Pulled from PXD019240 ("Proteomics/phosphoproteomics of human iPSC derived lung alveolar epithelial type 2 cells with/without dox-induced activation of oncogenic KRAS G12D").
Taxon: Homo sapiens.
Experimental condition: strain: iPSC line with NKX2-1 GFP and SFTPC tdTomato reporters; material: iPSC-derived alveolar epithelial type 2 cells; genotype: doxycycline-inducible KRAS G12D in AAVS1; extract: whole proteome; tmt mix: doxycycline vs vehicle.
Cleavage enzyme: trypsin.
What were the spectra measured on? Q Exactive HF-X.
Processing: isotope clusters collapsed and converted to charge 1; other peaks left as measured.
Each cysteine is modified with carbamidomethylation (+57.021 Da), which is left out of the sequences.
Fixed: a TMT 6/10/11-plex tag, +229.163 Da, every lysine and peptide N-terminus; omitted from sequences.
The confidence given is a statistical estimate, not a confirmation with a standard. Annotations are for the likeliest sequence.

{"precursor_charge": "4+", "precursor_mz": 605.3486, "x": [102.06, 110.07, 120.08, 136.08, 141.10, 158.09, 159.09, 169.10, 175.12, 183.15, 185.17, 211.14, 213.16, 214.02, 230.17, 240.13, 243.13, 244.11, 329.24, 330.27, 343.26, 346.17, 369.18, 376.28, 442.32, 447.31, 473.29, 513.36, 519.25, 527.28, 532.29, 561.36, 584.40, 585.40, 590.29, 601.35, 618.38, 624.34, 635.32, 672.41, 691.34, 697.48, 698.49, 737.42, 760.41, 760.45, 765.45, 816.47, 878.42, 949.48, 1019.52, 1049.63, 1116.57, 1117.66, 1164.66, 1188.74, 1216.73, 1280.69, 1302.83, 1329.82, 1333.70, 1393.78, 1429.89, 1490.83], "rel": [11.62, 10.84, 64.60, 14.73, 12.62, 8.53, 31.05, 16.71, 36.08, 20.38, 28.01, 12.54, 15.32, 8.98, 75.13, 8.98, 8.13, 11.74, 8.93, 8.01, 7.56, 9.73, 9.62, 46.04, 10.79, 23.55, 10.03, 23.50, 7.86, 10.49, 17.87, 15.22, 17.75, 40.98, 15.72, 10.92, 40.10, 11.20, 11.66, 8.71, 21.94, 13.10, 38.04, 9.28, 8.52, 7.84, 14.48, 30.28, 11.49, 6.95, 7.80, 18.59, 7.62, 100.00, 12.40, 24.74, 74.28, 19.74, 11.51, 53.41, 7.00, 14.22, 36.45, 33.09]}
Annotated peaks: 102.06 is immonium E | 158.09 is y1-NH3 | 159.09 is immonium W | 175.12 is y1 | 230.17 is intact tag | 346.17 is y6 2+ | 519.25 is y4 | 532.29 is b4 | 590.29 is y5 | 691.34 is y6 | 760.41 is b6 | 1117.66 is b7 | 1188.74 is a8 | 1216.73 is b8 | 1329.82 is b9
Peptide: SSAGLDKVIVLWTANTER
Certainty: 0.99
PTMs: only the fixed ones
Calculated mass: 2417.3684 Da
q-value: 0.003
Protein: Inositol-3-phosphate synthase 1 (ISYNA1, Q9NPH2)
Residues: 216-233
Measured neutral mass: 2417.365 Da